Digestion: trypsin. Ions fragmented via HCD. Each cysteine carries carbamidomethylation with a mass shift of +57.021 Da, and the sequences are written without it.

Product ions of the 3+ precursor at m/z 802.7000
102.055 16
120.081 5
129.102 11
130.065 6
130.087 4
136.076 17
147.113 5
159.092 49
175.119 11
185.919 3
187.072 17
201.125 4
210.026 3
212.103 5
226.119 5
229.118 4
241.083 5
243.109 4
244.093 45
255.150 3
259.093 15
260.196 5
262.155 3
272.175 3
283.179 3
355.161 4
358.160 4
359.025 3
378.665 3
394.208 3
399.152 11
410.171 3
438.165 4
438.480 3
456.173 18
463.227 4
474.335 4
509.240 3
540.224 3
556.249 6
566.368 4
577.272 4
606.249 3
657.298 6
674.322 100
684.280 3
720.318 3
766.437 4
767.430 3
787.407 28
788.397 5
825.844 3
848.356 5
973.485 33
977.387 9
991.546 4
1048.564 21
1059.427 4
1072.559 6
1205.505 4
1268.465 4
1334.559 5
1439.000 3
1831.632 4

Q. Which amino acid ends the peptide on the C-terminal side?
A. Arginine, i.e. R.

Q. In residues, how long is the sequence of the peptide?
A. 20 residues long.

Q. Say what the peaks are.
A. 175.119: y1; 262.155: y2; 463.227: y4; 577.272: y5; 674.322: y6; 787.407: y7; 394.208: y7²⁺; 973.485: y8; 1072.559: y9; 243.109: b2; 556.249: b5; 848.356: b7; 977.387: b8; 1205.505: b10; 1334.559: b11; 657.298: y6-NH3; 1059.427: b9-NH3; 201.125: internal EV-CO; 212.103: internal PN; 229.118: internal EV; 241.083: internal EE-H2O; 259.093: internal EE; 358.160: internal EEV; 102.055: Imm-E; 136.076: Imm-Y; 159.092: Imm-W

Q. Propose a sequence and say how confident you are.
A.
  NQGQQYEEVEEVWLPNNSSR (high, 99%)

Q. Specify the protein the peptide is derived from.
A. Testis anion transporter 1 (SLC26A8, Q96RN1), residues 672 to 691.